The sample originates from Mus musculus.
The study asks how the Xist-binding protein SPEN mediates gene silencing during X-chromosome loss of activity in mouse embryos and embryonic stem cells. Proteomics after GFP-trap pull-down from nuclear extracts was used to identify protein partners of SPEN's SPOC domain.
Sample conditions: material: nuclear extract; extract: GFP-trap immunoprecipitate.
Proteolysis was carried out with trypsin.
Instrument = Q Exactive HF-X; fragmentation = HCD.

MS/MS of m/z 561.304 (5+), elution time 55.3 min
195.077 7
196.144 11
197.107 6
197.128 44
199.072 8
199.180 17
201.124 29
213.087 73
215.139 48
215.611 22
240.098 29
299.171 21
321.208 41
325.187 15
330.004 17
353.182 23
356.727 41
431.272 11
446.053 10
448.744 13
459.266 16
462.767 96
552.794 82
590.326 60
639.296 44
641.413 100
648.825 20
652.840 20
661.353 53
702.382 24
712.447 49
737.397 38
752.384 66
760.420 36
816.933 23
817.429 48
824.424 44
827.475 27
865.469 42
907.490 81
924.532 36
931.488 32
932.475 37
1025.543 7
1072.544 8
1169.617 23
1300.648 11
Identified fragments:
ion	m/z
y(3) +RQK	431.272
y(5) +PI	641.413
y(5)²⁺	321.208
y(6) +A	712.447
y(6)²⁺	356.727
y(7) +D	827.475
y(8) +P	924.532
y(8)²⁺	462.767
b(12)²⁺	661.353
y(8)-NH3	907.490
b(12)-NH3²⁺	652.840
b(13)-NH3²⁺	702.382
b(15)-H2O²⁺	816.933
b(15)-NH3²⁺	817.429
b(17)-NH3²⁺	931.488
b(20)-H2O²⁺	1072.544
int LS	201.124
int DP	213.087
Candidate: QLLSHMGSTRPLVTELDPDAPIRQK 90%
Calculated monoisotopic mass: 2801.4858 Da
Bond coverage: 6 of 24
Protein: Nuclear pore complex protein Nup107 (Nup107, Q8BH74)
Neutral mass: 2801.484 Da